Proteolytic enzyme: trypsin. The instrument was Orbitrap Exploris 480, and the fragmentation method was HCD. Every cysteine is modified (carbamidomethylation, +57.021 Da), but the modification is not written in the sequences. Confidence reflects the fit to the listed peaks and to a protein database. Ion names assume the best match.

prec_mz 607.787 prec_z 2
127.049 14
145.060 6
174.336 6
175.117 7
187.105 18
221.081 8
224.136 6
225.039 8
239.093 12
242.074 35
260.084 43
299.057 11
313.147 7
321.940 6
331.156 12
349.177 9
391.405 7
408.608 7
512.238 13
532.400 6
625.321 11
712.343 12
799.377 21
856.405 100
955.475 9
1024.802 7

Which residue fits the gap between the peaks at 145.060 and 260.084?
The gap is 115.024, which matches aspartate (D), residue mass 115.027.

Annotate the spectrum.
y1 = 175.117, y3 = 349.177, y4 = 512.238, y5 = 625.321, y6 = 712.343, y7 = 799.377, y8 = 856.405, y9 = 955.475, b2 = 145.060, b3 = 260.084, b2-18 = 127.049, b3-18 = 242.074, int. VGSS = 331.156

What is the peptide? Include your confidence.
1. GSDVGSSLYSSR, probability 99%

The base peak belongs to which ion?
The peak at m/z 856.405 is the ion y8, which here means the last 8 residues (GSSLYSSR), charge 1+.

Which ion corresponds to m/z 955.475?
The ion observed at m/z 955.475 is y9. It represents the last 9 residues (VGSSLYSSR), charge 1+.